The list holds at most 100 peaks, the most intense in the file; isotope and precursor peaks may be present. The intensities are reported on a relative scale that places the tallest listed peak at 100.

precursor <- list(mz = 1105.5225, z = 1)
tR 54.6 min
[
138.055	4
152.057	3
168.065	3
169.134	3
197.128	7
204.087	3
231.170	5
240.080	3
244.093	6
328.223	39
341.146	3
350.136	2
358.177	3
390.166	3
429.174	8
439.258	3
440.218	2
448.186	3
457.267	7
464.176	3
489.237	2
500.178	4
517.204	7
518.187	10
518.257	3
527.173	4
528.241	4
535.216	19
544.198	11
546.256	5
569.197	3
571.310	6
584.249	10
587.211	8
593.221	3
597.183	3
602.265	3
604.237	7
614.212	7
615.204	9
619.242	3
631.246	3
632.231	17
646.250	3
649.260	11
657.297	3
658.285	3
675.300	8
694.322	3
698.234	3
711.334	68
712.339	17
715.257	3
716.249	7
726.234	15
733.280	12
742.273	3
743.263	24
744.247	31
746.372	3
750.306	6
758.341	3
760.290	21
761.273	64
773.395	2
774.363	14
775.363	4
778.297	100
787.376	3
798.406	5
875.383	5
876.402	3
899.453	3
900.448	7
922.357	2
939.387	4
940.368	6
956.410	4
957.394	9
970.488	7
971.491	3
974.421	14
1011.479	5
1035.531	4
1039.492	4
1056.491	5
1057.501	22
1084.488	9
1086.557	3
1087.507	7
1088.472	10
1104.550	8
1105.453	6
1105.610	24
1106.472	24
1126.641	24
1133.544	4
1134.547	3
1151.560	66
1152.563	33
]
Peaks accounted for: 231.17: y2, 328.22: y3, 341.15: internal NEP, 350.14: b3, 429.17: internal NANE, 439.26: y4-H2O, 448.19: internal FDNA, 457.27: y4, 464.18: b4, 517.20: b5-H2O, 518.19: b5-NH3, 535.22: b5, 571.31: y5, 631.25: b6-H2O, 632.23: b6-NH3, 649.26: b6, 750.31: a7, 760.29: b7-H2O, 761.27: b7-NH3, 778.30: b7, 956.41: b9-H2O, 957.39: b9-NH3, 974.42: b9, 1087.51: p-H2O
Possible sequences: {"SFDNANEPVL": "high"}
Monoisotopic mass: 1104.5088 Da | Error: +5.9 ppm | Explained intensity: 36% | Bonds covered: 7 of 9 | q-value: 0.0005 | Protein match: BBSome complex member BBS7 (BBS7, Q8IWZ6) | Location: 270-279 | Order not fixed by the main ion series: S1-D3

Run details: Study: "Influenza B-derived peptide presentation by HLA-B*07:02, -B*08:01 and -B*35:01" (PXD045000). The sample comes from Homo sapiens. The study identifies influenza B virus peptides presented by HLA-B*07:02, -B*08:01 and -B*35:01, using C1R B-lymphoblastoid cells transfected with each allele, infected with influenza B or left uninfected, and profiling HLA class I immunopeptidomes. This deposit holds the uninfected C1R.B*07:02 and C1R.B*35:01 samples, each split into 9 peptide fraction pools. Sample conditions: strain: C1R.B*35:01; material: B-lymphoblastoid cells; genotype: transfected with HLA-B*35:01; treatment: uninfected; extract: HLA class I peptides immunopurified with W6/32 antibody; fraction: pool 7. The spectra come from peptides that were not subjected to protease digestion. Acquired on Q Exactive.